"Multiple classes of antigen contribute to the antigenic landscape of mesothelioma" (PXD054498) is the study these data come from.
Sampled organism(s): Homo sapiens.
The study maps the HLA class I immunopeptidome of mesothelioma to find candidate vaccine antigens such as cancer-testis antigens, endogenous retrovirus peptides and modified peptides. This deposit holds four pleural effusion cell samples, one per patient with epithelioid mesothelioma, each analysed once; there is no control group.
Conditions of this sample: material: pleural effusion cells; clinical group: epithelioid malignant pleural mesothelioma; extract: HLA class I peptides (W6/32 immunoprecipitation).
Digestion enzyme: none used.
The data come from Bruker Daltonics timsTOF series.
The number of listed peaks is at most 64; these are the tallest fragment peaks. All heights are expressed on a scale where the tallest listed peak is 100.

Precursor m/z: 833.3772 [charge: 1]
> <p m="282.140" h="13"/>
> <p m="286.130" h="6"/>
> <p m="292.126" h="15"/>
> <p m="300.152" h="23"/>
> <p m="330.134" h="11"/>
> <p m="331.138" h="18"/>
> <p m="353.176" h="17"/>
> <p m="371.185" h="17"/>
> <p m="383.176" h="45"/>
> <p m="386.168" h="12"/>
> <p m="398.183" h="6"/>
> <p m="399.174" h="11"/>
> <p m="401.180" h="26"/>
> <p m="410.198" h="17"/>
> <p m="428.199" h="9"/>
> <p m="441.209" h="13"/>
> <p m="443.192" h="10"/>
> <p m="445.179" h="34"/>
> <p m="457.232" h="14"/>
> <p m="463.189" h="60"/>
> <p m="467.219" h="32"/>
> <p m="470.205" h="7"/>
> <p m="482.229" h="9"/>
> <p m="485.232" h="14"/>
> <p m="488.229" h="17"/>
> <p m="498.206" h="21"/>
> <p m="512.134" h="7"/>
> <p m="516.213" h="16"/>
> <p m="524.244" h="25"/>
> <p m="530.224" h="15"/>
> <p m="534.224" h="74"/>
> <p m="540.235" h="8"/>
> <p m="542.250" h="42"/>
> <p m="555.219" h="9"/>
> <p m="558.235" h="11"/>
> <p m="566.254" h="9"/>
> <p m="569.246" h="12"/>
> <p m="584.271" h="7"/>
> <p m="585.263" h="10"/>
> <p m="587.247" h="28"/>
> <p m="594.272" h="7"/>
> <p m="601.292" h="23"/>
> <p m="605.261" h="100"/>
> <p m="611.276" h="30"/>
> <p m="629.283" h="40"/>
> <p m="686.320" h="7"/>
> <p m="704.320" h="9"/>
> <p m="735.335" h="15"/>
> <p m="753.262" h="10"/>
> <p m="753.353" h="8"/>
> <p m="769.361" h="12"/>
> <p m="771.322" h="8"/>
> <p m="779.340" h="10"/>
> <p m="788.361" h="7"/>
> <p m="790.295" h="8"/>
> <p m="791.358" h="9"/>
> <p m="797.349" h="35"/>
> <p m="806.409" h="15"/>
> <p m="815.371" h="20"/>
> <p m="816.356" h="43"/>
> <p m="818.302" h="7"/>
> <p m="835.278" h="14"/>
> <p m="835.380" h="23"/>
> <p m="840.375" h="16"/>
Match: EVAAGGGSW 99%
Mods: none
Formula: C36H52N10O13
Monoisotopic mass: 832.3715 Da
Mass error: -1.9 ppm
Share of listed intensity explained: 53%
Cleavages seen: 6 of 8
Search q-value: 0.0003
From protein: Microtubule-associated protein 1S (MAP1S, Q66K74)
Residues: 314-322
Organism: Homo sapiens
Peak assignments: y2 at 292.126; y5 at 463.189; y6 at 534.224; y7 at 605.261; b3 at 300.152; b4 at 371.185; b6 at 485.232; b7 at 542.250; b8 at 629.283; y3-H2O at 331.138; y5-H2O at 445.179; y6-H2O at 516.213; y7-H2O at 587.247; y8-H2O at 686.320; b4-H2O at 353.176; b5-H2O at 410.198; b6-H2O at 467.219; b7-H2O at 524.244; b8-H2O at 611.276; a6 at 457.232; a8 at 601.292